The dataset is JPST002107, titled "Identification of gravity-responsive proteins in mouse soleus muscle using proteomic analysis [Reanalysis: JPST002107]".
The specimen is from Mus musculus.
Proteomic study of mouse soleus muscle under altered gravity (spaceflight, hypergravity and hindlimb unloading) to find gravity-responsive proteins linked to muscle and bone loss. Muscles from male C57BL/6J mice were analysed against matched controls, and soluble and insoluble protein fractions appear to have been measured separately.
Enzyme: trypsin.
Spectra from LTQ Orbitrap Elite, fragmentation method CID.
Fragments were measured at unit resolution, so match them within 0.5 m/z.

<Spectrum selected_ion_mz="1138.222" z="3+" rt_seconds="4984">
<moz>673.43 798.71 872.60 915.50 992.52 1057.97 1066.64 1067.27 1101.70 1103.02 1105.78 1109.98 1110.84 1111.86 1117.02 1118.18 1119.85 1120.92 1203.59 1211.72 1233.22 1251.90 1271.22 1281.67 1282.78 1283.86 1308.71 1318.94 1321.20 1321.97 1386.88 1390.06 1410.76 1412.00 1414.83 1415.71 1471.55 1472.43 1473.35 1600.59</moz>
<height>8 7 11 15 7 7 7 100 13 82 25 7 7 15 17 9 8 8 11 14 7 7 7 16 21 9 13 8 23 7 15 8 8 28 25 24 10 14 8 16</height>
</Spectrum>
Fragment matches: 673.43: b6, 872.60: y8, 1057.97: y30^3, 1101.70: y21^2, 1105.78: b21^2, 1203.59: y11, 1211.72: b11, 1271.22: b24^2, 1308.71: b12, 1321.20: y25^2
Assignment: C(pyrocam)VLIFGVPSRVPKDEQGSAADSEDSPTIEAVR (35%)